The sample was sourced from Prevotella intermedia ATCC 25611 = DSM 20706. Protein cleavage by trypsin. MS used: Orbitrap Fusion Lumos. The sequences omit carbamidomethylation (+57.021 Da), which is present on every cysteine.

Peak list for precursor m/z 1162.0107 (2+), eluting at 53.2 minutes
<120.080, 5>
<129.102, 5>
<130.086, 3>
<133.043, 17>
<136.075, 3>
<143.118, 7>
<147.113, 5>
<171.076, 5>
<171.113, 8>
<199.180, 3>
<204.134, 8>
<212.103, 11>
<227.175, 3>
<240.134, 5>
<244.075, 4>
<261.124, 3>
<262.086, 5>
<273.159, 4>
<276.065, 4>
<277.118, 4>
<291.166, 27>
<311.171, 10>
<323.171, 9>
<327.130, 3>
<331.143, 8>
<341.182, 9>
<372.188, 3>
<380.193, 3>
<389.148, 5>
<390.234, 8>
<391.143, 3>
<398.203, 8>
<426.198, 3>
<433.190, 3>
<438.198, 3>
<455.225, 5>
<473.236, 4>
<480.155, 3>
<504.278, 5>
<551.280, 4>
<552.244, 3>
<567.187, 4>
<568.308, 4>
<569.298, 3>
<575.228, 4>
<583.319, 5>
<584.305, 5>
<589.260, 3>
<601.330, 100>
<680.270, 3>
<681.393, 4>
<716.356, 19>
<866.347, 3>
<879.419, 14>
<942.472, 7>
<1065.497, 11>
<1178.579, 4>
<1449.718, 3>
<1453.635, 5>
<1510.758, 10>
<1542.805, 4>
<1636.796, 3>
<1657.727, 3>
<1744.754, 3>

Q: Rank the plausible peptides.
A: GLCTFSGFCDLWYDPNVSGK 0.99

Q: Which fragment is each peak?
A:
* 601.330 = y6+
* 291.166 = y3+
* 716.356 = y7+
* 133.043 = imm. C(cam)
* 879.419 = y8+
* 212.103 = PN internal
* 1065.497 = y9+
* 311.171 = PNV internal
* 171.113 = b2+
* 398.203 = PNVS internal
* 390.234 = y4+
* 204.134 = y2+
* 331.143 = b3+
* 143.118 = a2+
* 455.225 = PNVSG internal
* 584.305 = y6-NH3+
* 129.102 = y1-H2O+
* 120.080 = imm. F
* 504.278 = y5+
* 583.319 = y6-H2O+
* 389.148 = CDL internal
* 262.086 = CT internal
* 147.113 = y1+
* 1453.635 = y12+
* 1178.579 = y10+
* 276.065 = CD internal
* 244.075 = CT-H2O internal
* 273.159 = y3-H2O+
* 575.228 = CDLW internal
* 426.198 = DPNV internal
* 327.130 = DPN internal
* 1657.727 = y14+
* 1744.754 = y15+
* 136.075 = imm. Y
* 130.086 = y1-NH3+
* 480.155 = GFCD internal

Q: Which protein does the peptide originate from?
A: DUF5020 domain-containing protein (CTM46_05860, A0A2D3LKG6), residues 171 to 190; the same sequence is also encoded elsewhere (other genes: 8).

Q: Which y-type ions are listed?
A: y1, y2, y3, y4, y5, y6, y7, y8, y9, y10, y12, y14 and y15.

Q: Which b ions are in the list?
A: b2 and b3.